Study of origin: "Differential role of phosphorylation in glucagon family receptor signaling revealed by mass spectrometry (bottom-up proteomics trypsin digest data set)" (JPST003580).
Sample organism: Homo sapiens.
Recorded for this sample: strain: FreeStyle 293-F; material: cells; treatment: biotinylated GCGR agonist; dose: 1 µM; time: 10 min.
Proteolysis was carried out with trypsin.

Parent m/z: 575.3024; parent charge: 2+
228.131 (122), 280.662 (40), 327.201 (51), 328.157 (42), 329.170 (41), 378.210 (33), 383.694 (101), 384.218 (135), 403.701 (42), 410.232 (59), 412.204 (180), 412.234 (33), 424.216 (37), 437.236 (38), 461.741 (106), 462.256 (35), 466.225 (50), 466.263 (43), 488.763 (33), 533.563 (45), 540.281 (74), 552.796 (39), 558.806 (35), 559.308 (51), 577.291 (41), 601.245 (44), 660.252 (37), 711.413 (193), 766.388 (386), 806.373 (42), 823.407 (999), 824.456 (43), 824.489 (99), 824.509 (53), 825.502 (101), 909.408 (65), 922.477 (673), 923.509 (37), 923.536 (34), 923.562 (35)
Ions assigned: 540.281 y4; 766.388 y6 +PE; 383.694 y6²⁺; 823.407 y7 +G; 412.204 y7²⁺; 922.477 y8 +V; 461.741 y8²⁺; 228.131 b2 +[Carbamidomethyl]-GL; 327.201 b3 +V; 384.218 b4 +G; 806.373 y7-NH3; 403.701 y7-NH3²⁺
Assignment: [Carbamidomethyl]-GLVGPELHDR
Assignment confidence: speculative, 35%
Other possibilities: another sequence or form [fair, 65%]